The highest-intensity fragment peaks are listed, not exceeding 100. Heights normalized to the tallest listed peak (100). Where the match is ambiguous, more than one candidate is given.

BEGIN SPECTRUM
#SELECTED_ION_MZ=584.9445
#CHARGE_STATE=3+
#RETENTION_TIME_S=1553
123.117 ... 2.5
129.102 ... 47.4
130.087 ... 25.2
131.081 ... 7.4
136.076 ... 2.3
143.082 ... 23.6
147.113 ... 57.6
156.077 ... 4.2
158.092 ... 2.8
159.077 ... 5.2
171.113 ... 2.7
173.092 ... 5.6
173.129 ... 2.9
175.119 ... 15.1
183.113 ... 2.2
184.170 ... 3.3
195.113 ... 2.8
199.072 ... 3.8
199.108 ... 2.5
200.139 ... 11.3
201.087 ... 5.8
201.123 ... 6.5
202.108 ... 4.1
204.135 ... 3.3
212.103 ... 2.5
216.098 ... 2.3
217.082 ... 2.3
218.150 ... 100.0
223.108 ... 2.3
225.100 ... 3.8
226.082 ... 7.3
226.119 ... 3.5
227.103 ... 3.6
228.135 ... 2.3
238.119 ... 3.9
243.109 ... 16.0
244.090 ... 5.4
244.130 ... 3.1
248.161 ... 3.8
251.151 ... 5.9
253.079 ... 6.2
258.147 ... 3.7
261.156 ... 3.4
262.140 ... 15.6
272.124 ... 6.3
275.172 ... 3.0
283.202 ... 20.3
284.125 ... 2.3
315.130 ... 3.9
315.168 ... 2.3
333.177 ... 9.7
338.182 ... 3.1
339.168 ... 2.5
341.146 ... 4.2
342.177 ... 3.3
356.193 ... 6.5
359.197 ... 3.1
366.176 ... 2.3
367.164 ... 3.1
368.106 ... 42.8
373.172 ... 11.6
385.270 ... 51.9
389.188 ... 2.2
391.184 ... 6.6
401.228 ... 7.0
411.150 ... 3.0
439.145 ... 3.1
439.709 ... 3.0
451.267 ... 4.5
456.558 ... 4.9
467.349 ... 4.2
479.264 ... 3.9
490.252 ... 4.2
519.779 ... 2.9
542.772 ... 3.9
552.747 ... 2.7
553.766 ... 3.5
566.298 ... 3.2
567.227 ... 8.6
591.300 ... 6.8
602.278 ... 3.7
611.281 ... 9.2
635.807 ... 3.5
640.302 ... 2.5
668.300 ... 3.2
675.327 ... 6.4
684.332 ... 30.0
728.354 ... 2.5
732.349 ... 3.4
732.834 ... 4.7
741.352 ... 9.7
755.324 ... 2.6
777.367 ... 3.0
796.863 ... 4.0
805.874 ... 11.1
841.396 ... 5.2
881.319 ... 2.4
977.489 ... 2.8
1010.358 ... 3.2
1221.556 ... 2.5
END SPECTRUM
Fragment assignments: 147.113 -> y1+; 262.140 -> y2+; 391.184 -> y3+; 490.252 -> y4+; 591.300 -> y5+; 728.354 -> y6+; 542.772 -> y9++; 635.807 -> y11++; 684.332 -> y12++; 741.352 -> y13++; 805.874 -> y14++; 841.396 -> y15++; 143.082 -> b2+; 272.124 -> b3+; 129.102 -> y1-H2O+; 130.087 -> y1-NH3+; 373.172 -> y3-H2O+; 675.327 -> y12-H2O++; 732.349 -> y13-H2O++; 732.834 -> y13-NH3++; 796.863 -> y14-H2O++; 244.130 -> a3+; 284.125 -> internal-PAD; 315.130 -> internal-AEN; 338.182 -> internal-HTV; 341.146 -> internal-ENP; 640.302 -> internal-PADREA
Matches:
1. AAENPADREAHTVEDK (99%)
PTMs: none
Monoisotopic mass: 1751.8075 Da
Precursor error: +2.4 ppm
Source protein: Saposin B-type domain-containing protein (spp-14, Q2XN18)
Position in protein: 38-53
Protein's organism: Caenorhabditis elegans
Observed mass: 1751.812 Da
Order not fixed by the main ion series: A6-D7, R8-A10

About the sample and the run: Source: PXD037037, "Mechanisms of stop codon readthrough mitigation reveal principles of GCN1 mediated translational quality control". Species in the dataset: Caenorhabditis elegans and Homo sapiens. Proteolytic enzyme: trypsin. Instrument used: Q Exactive HF. Fragmentation used: HCD.